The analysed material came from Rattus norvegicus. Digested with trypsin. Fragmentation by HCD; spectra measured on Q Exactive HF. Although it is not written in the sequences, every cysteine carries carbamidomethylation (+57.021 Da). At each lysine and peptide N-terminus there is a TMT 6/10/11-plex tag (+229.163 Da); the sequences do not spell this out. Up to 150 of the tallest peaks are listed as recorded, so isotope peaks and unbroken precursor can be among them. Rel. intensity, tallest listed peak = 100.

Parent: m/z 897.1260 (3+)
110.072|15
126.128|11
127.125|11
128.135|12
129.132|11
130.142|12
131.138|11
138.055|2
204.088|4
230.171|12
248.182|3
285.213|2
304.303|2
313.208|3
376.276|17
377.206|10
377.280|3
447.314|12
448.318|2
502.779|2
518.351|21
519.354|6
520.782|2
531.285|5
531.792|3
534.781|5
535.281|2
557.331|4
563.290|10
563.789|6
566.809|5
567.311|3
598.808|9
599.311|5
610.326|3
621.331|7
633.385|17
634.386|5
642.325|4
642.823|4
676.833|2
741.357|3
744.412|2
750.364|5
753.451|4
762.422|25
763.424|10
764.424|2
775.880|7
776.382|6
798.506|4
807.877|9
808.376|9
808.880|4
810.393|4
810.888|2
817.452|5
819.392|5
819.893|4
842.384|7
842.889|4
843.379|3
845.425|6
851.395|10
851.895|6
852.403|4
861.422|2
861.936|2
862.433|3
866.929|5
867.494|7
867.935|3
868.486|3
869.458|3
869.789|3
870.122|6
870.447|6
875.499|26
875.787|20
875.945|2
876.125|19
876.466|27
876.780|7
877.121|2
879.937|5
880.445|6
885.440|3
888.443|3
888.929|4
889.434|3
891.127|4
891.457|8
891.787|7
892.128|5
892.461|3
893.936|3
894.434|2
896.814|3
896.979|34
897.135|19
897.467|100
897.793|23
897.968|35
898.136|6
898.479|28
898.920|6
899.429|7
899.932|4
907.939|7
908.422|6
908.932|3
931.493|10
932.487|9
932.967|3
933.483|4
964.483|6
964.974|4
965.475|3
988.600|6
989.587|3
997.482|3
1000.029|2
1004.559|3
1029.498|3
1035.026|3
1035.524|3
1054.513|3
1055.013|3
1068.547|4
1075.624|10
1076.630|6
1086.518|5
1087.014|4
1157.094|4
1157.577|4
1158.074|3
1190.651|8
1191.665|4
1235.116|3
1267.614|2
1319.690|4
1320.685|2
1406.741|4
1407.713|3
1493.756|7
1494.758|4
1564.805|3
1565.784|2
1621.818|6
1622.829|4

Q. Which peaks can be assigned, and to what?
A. 376.276 (y1 +K) | 447.314 (y2 +A) | 518.351 (y3 +A) | 633.385 (y4 +D) | 762.422 (y5 +Q(deam)) | 875.499 (y6 +L) | 988.600 (y7 +L) | 1075.624 (y8 +S) | 1190.651 (y9 +D) | 1319.690 (y10 +E) | 1406.741 (y11 +S) | 1493.756 (y12 +S) | 1564.805 (y13 +A) | 1621.818 (y14 +G) | 879.937 (y15^2+ +H) | 1035.026 (y18^2+ +PVN) | 1157.094 (y20^2+ +PF) | 377.206 (b1 +M(ox)) | 621.331 (b3 +PF) | 817.452 (b5 +PV) | 931.493 (b6 +N) | 1068.547 (b7 +H) | 534.781 (b7^2+) | 563.290 (b8^2+ +G) | 598.808 (b9^2+ +A) | 642.325 (b10^2+ +S) | 750.364 (b12^2+ +SE) | 807.877 (b13^2+ +D) | 851.395 (b14^2+ +S) | 907.939 (b15^2+ +L) | 964.483 (b16^2+ +L) | 1086.518 (b18^2+ +Q(deam)D) | 744.412 (y5-18) | 557.331 (b3-64) | 753.451 (b5-64) | 867.494 (b6-64) | 1004.559 (b7-64) | 676.833 (b11-18^2+) | 741.357 (b12-18^2+) | 842.384 (b14-18^2+) | 898.920 (b15-18^2+) | 875.787 (precursor-64^3+) | 891.127 (precursor-18^3+) | 891.457 (precursor-17^3+) | 110.072 (Imm-H) | 230.171 (tag ion) | 126.128 (reporter ion) | 127.125 (reporter ion) | 128.135 (reporter ion) | 129.132 (reporter ion) | 130.142 (reporter ion) | 131.138 (reporter ion) | 377.280 (y1 isotope) | 448.318 (y2 isotope) | 519.354 (y3 isotope) | 535.281 (b7^2+ isotope) | 563.789 (b8^2+ isotope) | 599.311 (b9^2+ isotope) | 634.386 (y4 isotope) | 642.823 (b10^2+ isotope) | 763.424 (y5 isotope) | 764.424 (y5 2nd isotope) | 808.376 (b13^2+ isotope) | 808.880 (b13^2+ 2nd isotope) | 842.889 (b14-18^2+ isotope) | 851.895 (b14^2+ isotope) | 852.403 (b14^2+ 2nd isotope) | 876.125 (precursor-64^3+ isotope) | 876.466 (precursor-64^3+ 2nd isotope) | 880.445 (y15^2+ isotope) | 891.787 (precursor-17^3+ isotope) | 892.128 (precursor-17^3+ 2nd isotope) | 892.461 (precursor-17^3+ 3rd isotope) | 899.429 (b15-18^2+ isotope) | 899.932 (b15-18^2+ 2nd isotope) | 1035.524 (y18^2+ isotope) | 1076.630 (y8 isotope) | 1087.014 (b18^2+ isotope) | 1320.685 (y10 isotope) | 1494.758 (y12 isotope) | 1622.829 (y14 isotope)

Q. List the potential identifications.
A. M(ox)PFPVNHGASSEDSLLQ(deam)DAAK, probability 99%